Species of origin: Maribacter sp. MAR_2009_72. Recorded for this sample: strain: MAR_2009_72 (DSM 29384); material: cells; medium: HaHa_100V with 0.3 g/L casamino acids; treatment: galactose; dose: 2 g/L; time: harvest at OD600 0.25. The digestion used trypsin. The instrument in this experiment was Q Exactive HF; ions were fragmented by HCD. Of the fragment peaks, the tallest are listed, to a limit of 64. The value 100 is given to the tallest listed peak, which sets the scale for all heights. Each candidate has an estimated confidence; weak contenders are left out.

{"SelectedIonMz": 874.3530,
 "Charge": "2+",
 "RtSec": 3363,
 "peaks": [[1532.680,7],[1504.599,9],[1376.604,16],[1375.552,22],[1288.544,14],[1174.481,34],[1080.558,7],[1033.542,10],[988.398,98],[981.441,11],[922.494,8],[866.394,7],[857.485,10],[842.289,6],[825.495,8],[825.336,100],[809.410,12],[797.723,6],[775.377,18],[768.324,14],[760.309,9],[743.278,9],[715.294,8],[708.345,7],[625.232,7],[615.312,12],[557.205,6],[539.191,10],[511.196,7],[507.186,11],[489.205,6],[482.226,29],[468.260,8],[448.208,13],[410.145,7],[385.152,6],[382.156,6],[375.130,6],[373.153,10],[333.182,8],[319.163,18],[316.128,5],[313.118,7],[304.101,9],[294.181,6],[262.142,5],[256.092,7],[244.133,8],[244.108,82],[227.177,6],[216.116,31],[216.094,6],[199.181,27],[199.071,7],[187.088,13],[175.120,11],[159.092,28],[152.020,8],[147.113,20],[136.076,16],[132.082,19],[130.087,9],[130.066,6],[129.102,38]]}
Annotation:
- y1 +K, 147.113
- y2 +D, 262.142
- y3 +G, 319.163
- y4 +Y, 482.226
- y7 +GND, 768.324
- y8 +G, 825.336
- y9 +Y, 988.398
- y10 +W, 1174.481
- y11 +N, 1288.544
- y12 +S, 1375.552
- y13 +E, 1504.599
- b2 +GW, 244.108
- b3 +E, 373.153
- b6 +SNW, 760.309
- y1-H2O, 129.102
- y1-NH3, 130.087
- y2-H2O, 244.133
- b5-NH3, 557.205
- b6-NH3, 743.278
- a2, 216.116
- internal WE, 316.128
- imm Y, 136.076
- imm W, 159.092
Best match: GWESNWYGGNDYGDK
ID confidence: 0.99
Modified residues: none; Formula: C78H98N20O27; Mass error: +0.2 ppm; Backbone bonds with an ion: 11 of 14; Neutral mass: 1746.691 Da; Residues whose order the peaks leave open: G1-W2, G9-D11